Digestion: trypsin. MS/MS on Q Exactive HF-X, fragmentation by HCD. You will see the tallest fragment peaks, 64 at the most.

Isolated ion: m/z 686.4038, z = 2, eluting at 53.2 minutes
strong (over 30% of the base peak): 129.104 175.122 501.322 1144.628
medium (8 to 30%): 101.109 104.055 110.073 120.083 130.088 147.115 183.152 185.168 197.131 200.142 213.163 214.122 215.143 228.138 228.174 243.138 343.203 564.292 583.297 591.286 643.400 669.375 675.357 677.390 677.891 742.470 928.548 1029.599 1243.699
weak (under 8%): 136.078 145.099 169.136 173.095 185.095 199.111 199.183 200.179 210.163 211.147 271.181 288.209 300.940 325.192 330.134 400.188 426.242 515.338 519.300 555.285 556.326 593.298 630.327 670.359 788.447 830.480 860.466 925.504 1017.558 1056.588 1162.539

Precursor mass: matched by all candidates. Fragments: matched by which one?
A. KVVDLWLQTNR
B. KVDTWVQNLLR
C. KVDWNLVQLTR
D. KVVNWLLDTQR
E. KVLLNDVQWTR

Select B (KVDTWVQNLLR). Per candidate, the matched b and y ions number 4 for A, 11 for B, 6 for C, 4 for D and 4 for E.

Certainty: 99%
Labelled peaks: 175.122 (y1); 288.209 (y2); 515.338 (y4); 643.400 (y5); 742.470 (y6); 928.548 (y7); 1029.599 (y8); 1144.628 (y9); 1243.699 (y10); 228.174 (b2); 343.203 (b3); 271.181 (y2-17); 210.163 (b2-18); 211.147 (b2-17); 325.192 (b3-18); 426.242 (b4-18); 101.109 (a1); 200.179 (a2); 677.390 (precursor-18^2); 677.891 (precursor-17^2)